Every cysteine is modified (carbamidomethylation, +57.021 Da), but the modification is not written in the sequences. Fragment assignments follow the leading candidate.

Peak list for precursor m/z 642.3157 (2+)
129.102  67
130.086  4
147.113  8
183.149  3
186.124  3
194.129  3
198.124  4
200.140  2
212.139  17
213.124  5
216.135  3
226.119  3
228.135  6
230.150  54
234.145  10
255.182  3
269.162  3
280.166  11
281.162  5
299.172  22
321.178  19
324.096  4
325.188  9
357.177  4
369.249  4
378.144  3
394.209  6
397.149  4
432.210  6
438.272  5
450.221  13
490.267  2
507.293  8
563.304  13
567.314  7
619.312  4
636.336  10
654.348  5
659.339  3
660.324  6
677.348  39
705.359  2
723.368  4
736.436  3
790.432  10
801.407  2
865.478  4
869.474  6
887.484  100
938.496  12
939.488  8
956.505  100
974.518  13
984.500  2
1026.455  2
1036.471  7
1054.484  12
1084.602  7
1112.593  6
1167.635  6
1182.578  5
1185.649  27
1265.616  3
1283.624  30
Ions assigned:
147.11 → y1
234.15 → y2
321.18 → y3
450.22 → y4
563.30 → y5
677.35 → y6
790.43 → y7
887.48 → y8
1054.48 → y9
1182.58 → y10
230.15 → b2
397.15 → b3
129.10 → y1-H2O
130.09 → y1-NH3
216.14 → y2-H2O
432.21 → y4-H2O
659.34 → y6-H2O
660.32 → y6-NH3
869.47 → y8-H2O
956.51 → y9-H3PO4
1036.47 → y9-H2O
1084.60 → y10-H3PO4
212.14 → b2-H2O
213.12 → b2-NH3
299.17 → b3-H3PO4
736.44 → b7-H3PO4
865.48 → b8-H3PO4
1283.62 → prec
200.14 → internal IN-CO
228.14 → internal IN
325.19 → internal PIN
357.18 → internal NLE
378.14 → internal S(ph)PI
438.27 → internal PINL
567.31 → internal PINLE
654.35 → internal PINLES
Candidates:
1. TKS(ph)PINLESSK: 0.99
Mods: phosphorylation on S3; Precursor mass error: -0.1 ppm; Explained intensity: 79%; Precursor neutral mass: 1282.617 Da

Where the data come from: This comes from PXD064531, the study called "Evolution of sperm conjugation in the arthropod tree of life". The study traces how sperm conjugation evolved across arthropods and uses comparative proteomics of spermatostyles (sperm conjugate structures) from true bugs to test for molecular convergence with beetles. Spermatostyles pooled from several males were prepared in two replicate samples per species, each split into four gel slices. Experimental condition: organism: Cuerna striata; material: spermatostyles (pooled from several males); extract: SDS-PAGE gel slice, in-gel tryptic digest; fraction: gel slice 2. Digest: trypsin. Mass spectrometer: Orbitrap Fusion Lumos.